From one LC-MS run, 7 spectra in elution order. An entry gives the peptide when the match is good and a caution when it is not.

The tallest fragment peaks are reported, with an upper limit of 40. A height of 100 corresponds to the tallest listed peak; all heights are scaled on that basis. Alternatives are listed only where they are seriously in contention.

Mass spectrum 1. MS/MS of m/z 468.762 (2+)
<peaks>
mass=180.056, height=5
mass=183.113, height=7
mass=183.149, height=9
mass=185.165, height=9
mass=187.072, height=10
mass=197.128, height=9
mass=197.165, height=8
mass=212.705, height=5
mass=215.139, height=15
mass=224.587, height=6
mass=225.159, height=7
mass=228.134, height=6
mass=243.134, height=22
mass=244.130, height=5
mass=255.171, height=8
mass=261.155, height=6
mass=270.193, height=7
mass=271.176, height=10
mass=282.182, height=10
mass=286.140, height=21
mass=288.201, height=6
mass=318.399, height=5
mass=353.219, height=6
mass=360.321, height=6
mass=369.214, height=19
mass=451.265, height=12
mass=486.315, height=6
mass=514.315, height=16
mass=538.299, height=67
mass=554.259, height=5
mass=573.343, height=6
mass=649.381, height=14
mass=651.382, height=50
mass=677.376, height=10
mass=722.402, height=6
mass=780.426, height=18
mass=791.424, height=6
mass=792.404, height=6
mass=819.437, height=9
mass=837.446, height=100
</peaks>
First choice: VGEISYIR (99%)
Intensity explained: 62%
What each peak is: 187.072 = int. GE | 215.139 = int. EI-CO | 243.134 = int. EI | 270.193 = y2-H2O | 271.176 = y2-NH3 | 286.140 = b3 | 288.201 = y2 | 451.265 = y3 | 538.299 = y4 | 651.382 = y5 | 780.426 = y6 | 819.437 = y7-H2O | 837.446 = y7

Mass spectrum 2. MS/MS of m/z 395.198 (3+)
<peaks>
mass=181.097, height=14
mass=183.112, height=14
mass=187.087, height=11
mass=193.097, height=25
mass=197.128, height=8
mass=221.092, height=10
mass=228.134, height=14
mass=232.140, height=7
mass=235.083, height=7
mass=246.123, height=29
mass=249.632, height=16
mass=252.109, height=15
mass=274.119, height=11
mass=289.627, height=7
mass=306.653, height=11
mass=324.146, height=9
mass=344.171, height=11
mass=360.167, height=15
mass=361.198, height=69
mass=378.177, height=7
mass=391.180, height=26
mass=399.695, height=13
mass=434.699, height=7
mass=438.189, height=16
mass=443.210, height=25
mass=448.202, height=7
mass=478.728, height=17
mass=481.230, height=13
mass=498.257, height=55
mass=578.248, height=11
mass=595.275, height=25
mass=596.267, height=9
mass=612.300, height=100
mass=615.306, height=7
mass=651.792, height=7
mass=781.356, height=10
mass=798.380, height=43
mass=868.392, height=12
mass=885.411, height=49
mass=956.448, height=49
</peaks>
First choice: AGVASWNHWR (99%)
Intensity explained: 80%
What each peak is: 228.134 = b3 | 246.123 = int. SW-CO | 249.632 = y3(2+) | 252.109 = int. NH | 274.119 = int. SW | 306.653 = y4(2+) | 324.146 = int. HW | 344.171 = y2-NH3 | 361.198 = y2 | 391.180 = y5-NH3(2+) | 399.695 = y5(2+) | 434.699 = y6-NH3(2+) | 438.189 = int. WNH | 443.210 = y6(2+) | 478.728 = y7(2+) | 481.230 = y3-NH3 | 498.257 = y3 | 595.275 = y4-NH3 | 612.300 = y4 | 781.356 = y5-NH3 | 798.380 = y5 | 868.392 = y6-NH3 | 885.411 = y6 | 956.448 = y7

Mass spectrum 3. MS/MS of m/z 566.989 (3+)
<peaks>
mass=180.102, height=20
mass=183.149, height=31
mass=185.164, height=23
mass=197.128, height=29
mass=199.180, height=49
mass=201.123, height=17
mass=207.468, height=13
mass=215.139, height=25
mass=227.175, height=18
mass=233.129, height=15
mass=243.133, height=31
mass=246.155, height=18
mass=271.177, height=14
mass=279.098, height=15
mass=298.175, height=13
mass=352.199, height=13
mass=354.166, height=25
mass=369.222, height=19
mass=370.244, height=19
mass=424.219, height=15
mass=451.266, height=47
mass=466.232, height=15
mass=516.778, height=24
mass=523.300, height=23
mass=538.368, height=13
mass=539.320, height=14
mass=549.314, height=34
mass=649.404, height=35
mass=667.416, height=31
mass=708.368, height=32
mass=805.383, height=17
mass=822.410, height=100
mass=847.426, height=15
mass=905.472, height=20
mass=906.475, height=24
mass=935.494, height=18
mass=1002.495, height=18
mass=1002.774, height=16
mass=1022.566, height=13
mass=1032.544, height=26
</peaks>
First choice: KAGLPVTPINGAEYLR (90%)
Intensity explained: 39%
What each peak is: 271.177 = y2-NH3 | 298.175 = int. PVT | 370.244 = b4 | 451.266 = y3 | 516.778 = y9(2+) | 649.404 = b7-H2O | 667.416 = b7 | 708.368 = y6 | 805.383 = y7-NH3 | 822.410 = y7 | 935.494 = y8 | 1032.544 = y9

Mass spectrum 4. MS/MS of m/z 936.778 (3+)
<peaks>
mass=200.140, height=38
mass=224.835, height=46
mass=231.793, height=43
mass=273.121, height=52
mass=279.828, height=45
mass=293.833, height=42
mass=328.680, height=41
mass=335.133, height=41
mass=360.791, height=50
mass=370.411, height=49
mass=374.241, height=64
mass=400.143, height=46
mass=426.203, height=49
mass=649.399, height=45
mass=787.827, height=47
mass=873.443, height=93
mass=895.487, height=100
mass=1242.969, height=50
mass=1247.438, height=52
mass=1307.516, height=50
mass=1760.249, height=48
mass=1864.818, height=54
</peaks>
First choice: ANSM[Oxidation]LSFEENGFINGGSAAGIYSTGVAK (60%)
What each peak is: 200.140 = y2-H2O | 273.121 = b3 | 374.241 = y4 | 895.487 = y9

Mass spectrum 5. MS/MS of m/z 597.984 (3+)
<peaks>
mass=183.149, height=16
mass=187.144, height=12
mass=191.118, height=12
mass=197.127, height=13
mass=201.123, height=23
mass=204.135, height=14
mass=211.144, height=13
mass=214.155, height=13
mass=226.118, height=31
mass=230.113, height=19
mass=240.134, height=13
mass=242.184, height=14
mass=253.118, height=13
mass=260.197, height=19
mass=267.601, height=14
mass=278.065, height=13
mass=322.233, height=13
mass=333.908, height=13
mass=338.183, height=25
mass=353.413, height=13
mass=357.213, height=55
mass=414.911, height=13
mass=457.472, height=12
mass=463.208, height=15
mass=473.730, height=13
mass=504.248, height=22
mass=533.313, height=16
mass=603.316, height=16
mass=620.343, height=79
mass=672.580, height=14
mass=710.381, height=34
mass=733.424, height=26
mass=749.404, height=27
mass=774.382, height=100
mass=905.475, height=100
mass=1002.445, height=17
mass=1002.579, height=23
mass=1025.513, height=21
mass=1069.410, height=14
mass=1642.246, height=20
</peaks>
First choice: KM[Oxidation]IDVGGGIGDISAAMLK (90%)
Intensity explained: 47%
What each peak is: 230.113 = int. SAA | 242.184 = y2-H2O | 260.197 = y2 | 504.248 = b4 | 533.313 = y5 | 603.316 = b5 | 620.343 = y6 | 710.381 = b8-CH4SO | 733.424 = y7 | 774.382 = b8 | 905.475 = y9

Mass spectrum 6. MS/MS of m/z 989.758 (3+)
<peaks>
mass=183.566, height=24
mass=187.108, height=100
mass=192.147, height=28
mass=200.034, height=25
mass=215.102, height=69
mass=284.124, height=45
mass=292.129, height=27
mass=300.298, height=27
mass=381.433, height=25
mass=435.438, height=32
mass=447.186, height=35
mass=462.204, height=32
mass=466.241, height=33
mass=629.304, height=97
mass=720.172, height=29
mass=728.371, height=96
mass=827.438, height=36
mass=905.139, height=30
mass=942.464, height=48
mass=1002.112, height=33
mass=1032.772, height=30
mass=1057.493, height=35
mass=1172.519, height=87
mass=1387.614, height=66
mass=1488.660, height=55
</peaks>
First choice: DVSYFGDADQFSFTGSADDDVVYQYR (90%)
Intensity explained: 72%
What each peak is: 187.108 = a2 | 215.102 = b2 | 284.124 = b3-H2O | 292.129 = int. YQ | 447.186 = b4-H2O | 466.241 = y3 | 629.304 = y4 | 728.371 = y5 | 827.438 = y6 | 942.464 = y7 | 1057.493 = y8 | 1172.519 = y9 | 1387.614 = y12 | 1488.660 = y13

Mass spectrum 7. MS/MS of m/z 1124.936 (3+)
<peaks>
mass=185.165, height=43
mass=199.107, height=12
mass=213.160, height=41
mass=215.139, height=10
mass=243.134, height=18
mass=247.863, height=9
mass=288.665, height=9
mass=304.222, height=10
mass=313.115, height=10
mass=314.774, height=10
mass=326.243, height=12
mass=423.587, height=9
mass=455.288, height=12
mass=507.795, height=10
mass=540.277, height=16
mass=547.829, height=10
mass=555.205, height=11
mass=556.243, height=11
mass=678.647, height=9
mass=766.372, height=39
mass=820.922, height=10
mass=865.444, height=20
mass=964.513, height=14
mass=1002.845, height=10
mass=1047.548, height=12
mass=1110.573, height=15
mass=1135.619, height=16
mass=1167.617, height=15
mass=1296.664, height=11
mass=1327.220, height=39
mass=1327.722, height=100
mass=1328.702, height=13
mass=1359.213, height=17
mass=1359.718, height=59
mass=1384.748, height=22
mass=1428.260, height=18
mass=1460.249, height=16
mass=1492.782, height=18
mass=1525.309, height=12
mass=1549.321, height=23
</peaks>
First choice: LVLESNPTSVLPRPAASPALTFM[Oxidation]VVPEYTTR (90%)
Intensity explained: 55%
What each peak is: 185.165 = a2 | 213.160 = b2 | 326.243 = b3 | 455.288 = b4 | 540.277 = y4 | 766.372 = y6 | 820.922 = y14(2+) | 865.444 = y7 | 964.513 = y8 | 1047.548 = y9-CH4SO | 1110.573 = y20(2+) | 1135.619 = b11-H2O | 1327.220 = y25-CH4SO(2+) | 1327.722 = y25-CH4SO(2+)+i | 1359.213 = y25(2+) | 1549.321 = b29(2+)

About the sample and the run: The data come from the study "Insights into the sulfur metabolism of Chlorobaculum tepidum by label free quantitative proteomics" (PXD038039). The sample material stems from Chlorobaculum tepidum TLS. The sample: material: whole cell lysate; time: 40 hours post incubation. The digestion used trypsin. The experiment used HCD for fragmentation.